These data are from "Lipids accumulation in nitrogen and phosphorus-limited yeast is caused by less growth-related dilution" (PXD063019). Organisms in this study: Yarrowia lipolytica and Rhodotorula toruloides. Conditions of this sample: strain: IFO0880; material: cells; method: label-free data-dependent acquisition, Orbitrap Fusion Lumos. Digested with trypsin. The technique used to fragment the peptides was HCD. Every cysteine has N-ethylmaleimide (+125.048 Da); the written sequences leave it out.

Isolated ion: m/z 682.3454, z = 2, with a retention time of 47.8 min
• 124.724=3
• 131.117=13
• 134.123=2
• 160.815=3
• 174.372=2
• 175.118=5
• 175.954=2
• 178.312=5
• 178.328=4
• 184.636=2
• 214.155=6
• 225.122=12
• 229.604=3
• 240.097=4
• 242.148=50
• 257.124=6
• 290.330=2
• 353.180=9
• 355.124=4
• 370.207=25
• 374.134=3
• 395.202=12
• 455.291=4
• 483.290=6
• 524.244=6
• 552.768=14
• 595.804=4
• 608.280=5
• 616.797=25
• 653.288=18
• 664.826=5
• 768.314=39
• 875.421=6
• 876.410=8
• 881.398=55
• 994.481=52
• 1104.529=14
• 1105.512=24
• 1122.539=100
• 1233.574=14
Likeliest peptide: IQQLLDEEGYR
Confidence: very strong, 99%
PTMs: none; Formula: C59H94N16O21; Monoisotopic mass: 1362.6779 Da; Matched intensity: 85%; Cleavages seen: 8 of 10; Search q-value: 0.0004; Precursor neutral mass: 1362.676 Da; Order not shown by the fragments: I1-Q2, G9-Y10
Fragment annotation:
• 124.724=3 = unknown
• 131.117=13 = unknown
• 134.123=2 = unknown
• 160.815=3 = unknown
• 174.372=2 = unknown
• 175.118=5 = y1
• 175.954=2 = unknown
• 178.312=5 = unknown
• 178.328=4 = unknown
• 184.636=2 = unknown
• 214.155=6 = a2
• 225.122=12 = b2-17
• 229.604=3 = unknown
• 240.097=4 = unknown
• 242.148=50 = b2
• 257.124=6 = internal-QQ
• 290.330=2 = unknown
• 353.180=9 = b3-17
• 355.124=4 = unknown
• 370.207=25 = b3
• 374.134=3 = unknown
• 395.202=12 = y3
• 455.291=4 = unknown
• 483.290=6 = b4
• 524.244=6 = y4
• 552.768=14 = y9-18^2
• 595.804=4 = unknown
• 608.280=5 = unknown
• 616.797=25 = y10-18^2
• 653.288=18 = y5
• 664.826=5 = unknown
• 768.314=39 = y6
• 875.421=6 = unknown
• 876.410=8 = unknown
• 881.398=55 = y7
• 994.481=52 = y8
• 1104.529=14 = y9-18
• 1105.512=24 = y9-17
• 1122.539=100 = y9
• 1233.574=14 = y10-17